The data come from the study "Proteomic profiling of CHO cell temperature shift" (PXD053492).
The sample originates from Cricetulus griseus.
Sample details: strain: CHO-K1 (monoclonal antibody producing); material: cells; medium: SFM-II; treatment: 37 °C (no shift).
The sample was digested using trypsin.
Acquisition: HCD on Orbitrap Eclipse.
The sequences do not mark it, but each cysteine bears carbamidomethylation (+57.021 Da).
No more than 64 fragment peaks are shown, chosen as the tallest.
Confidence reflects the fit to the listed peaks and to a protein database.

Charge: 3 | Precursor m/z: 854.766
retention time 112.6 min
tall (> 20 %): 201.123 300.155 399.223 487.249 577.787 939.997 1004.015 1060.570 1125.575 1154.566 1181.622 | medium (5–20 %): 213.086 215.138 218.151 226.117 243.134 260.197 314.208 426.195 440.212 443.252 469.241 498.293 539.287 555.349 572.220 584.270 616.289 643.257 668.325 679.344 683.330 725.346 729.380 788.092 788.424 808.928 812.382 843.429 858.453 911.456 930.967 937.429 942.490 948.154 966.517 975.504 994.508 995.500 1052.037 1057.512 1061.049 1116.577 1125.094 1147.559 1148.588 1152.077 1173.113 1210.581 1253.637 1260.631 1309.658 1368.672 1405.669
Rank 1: ADIVVSGPQVDIDVPDVNIEGPDAK
Conf.: 0.99
Mods: none; Intensity explained: 50%; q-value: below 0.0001
Fragment assignments:
| m/z | ion |
|---|---|
| 201.123 | y_2-17 |
| 213.086 | int PD |
| 215.138 | int IE-28 |
| 218.151 | y_2 |
| 226.117 | int PQ |
| 243.134 | int IE |
| 300.155 | b_3 |
| 399.223 | b_4 |
| 426.195 | int PDVN |
| 440.212 | int PQVD |
| 469.241 | y_5-18 |
| 487.249 | y_5 |
| 498.293 | b_5 |
| 577.787 | y_11^2+ |
| 616.289 | y_6 |
| 668.325 | int PQVDID |
| 729.380 | y_7 |
| 843.429 | y_8 |
| 942.490 | y_9 |
| 966.517 | b_10 |
| 1057.512 | y_10 |
| 1154.566 | y_11 |
| 1253.637 | y_12 |
| 1309.658 | b_13 |
| 1368.672 | y_13 |